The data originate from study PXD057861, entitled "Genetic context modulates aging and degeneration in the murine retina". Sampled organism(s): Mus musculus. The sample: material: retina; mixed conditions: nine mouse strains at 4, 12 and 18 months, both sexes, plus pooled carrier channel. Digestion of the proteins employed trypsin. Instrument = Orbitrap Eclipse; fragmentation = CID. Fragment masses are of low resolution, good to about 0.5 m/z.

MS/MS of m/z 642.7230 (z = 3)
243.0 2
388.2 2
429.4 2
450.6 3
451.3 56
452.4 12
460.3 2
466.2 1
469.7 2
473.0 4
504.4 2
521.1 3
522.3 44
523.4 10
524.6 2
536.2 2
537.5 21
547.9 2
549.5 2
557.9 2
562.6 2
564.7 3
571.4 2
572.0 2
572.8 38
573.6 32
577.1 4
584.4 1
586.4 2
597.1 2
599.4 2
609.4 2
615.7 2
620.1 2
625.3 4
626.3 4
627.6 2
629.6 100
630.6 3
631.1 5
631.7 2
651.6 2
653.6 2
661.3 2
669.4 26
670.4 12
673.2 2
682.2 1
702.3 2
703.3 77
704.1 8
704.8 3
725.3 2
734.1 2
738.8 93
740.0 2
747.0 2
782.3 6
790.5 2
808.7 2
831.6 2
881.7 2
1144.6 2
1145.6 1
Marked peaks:
mz,ion
451.3,y1
522.3,y2
669.4,y3
831.6,b5
473.0,b6²⁺
537.5,b7²⁺
572.8,b8²⁺
629.6,b9²⁺
703.3,b10²⁺
738.8,b11²⁺
452.4,y1+i
523.4,y2+i
670.4,y3+i
Proposed sequence: [TMTpro]-AQLDVLEALFAK[TMTpro] (prob. 99%)
Modifications: a TMTpro tag on the N-terminus and a TMTpro tag on K12
Molecular formula: C77[13C]14H150N16[15N]4O24
Monoisotopic mass: 1925.1483 Da
Matched intensity: 77%
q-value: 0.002
Organism: Mus musculus
Measured neutral mass: 1925.147 Da